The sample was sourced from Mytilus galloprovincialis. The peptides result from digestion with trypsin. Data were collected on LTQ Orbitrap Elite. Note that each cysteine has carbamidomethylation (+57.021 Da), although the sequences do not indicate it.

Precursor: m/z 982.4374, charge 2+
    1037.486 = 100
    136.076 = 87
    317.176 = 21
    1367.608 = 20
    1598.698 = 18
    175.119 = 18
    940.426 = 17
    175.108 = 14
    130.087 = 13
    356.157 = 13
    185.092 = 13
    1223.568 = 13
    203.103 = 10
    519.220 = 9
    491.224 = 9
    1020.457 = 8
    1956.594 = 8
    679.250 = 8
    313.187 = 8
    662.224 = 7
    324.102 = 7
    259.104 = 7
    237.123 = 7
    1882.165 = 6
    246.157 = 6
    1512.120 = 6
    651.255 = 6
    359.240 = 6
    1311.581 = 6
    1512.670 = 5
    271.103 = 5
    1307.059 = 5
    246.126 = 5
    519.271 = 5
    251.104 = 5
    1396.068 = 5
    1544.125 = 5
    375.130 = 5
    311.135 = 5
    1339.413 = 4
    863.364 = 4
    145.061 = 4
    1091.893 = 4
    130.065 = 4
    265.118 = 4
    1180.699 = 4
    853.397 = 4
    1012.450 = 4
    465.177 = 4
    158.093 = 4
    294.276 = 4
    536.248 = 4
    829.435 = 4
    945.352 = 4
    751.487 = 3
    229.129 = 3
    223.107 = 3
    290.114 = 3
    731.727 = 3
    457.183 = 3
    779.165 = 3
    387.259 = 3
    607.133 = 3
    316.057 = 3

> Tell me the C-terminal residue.
Arginine (R)

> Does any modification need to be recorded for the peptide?
Modifications to report: none.

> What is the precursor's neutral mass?
Subtract 1.00728 from the m/z and multiply the result by 2: 1962.860 Da.

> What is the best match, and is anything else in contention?
TTYSGSGSWPSGNYCIAR
Assignment confidence: near certain, 99%

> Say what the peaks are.
- y9+, 1037.486
- imm. Y, 136.076
- y12+, 1367.608
- y15+, 1598.698
- y1+, 175.119
- y8+, 940.426
- a2+, 175.108
- int PSGN, 356.157
- b2-H2O+, 185.092
- y10+, 1223.568
- b2+, 203.103
- int PSGNY, 519.220
- y9-NH3+, 1020.457
- int PSGNYC, 679.250
- int YC, 324.102
- int SGN, 259.104
- int TY-CO, 237.123
- y2+, 246.157
- y3+, 359.240
- y4+, 519.271
- int YS, 251.104
- int SG, 145.061
- int TY, 265.118
- y7+, 853.397
- y1-NH3+, 158.093
- y2-NH3+, 229.129
- int YS-CO, 223.107

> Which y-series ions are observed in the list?
y1, y2, y3, y4, y7, y8, y9, y10, y12 and y15.